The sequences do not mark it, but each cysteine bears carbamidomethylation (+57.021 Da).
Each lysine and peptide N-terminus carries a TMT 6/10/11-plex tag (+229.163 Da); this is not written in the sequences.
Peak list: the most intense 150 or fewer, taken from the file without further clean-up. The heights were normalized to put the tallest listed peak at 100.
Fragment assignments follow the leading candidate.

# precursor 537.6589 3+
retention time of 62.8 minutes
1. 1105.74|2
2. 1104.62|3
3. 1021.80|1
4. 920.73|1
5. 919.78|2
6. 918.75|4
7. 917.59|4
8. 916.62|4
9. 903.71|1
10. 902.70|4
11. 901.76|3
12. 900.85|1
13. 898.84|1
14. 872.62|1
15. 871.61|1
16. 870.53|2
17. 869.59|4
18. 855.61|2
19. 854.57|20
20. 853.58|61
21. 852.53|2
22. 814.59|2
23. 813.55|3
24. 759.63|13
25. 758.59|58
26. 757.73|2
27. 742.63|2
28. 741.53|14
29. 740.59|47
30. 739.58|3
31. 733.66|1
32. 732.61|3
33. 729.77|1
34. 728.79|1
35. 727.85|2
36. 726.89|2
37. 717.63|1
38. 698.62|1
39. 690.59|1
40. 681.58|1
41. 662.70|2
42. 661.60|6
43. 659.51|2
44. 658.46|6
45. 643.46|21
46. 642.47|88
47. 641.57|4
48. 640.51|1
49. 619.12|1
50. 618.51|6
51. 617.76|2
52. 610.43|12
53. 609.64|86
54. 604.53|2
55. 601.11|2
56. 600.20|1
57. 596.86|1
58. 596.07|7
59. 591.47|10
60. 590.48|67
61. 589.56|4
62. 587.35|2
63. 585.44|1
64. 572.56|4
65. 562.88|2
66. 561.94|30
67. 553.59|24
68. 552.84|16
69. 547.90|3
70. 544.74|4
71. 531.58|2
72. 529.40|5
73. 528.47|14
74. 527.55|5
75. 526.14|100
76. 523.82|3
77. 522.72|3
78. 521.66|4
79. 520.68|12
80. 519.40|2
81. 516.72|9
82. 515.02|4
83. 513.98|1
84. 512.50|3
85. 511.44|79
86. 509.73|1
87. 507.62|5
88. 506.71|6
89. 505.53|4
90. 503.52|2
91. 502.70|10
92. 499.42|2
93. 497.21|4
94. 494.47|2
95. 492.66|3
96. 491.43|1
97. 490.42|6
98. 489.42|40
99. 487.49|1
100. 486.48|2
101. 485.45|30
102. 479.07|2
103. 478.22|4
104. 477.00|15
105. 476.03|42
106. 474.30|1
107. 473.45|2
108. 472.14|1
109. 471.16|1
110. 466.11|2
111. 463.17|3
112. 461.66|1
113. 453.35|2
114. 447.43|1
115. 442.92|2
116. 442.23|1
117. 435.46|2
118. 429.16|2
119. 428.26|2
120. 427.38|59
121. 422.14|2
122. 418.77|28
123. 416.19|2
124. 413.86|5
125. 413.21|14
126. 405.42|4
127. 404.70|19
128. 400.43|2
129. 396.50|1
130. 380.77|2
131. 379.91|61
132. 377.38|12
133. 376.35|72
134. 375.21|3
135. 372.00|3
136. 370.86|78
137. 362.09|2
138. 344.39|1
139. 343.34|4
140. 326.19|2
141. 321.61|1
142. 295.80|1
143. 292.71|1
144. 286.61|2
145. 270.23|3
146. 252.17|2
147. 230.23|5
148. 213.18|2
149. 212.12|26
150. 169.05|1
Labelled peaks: 376.35 y1 +K, 489.42 y2 +I, 590.48 y3 +T, 661.60 y4 +A, 758.59 y5 +P, 379.91 y5 2+, 485.45 y7 2+ +PN, 343.34 b1 +I, 528.47 b3 +GQ, 642.47 b4 +N, 739.58 b5 +P, 853.58 b6 +N, 427.38 b6 2+, 476.03 b7 2+ +P, 511.44 b8 2+ +A, 561.94 b9 2+ +T, 552.84 b9-H2O 2+, 609.64 b10-H2O 2+, 377.38 y1 M+1, 490.42 y2 M+1, 529.40 b3 M+1, 591.47 y3 M+1, 643.46 b4 M+1, 662.70 y4 M+1, 759.63 y5 M+1, 854.57 b6 M+1
Likeliest peptide: IGQNPNPATIK
Assignment confidence: very high, 99%
Not ruled out: none found
Molecular formula: C66[13C]8H125N17[15N]2O20; Precursor mass error: -0.5 ppm; Matched intensity: 57%; Bond coverage: 9 of 10; Precursor neutral mass: 1609.955 Da; Residues the ladder does not order: G2-Q3

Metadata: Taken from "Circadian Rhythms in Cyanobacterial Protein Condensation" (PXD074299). The sample was obtained from Synechococcus elongatus PCC 7942 = FACHB-805. Proteolytic enzyme: trypsin. Spectra were acquired by CID fragmentation; the instrument was Orbitrap Fusion Lumos. Fragment m/z values are accurate only to about 0.5.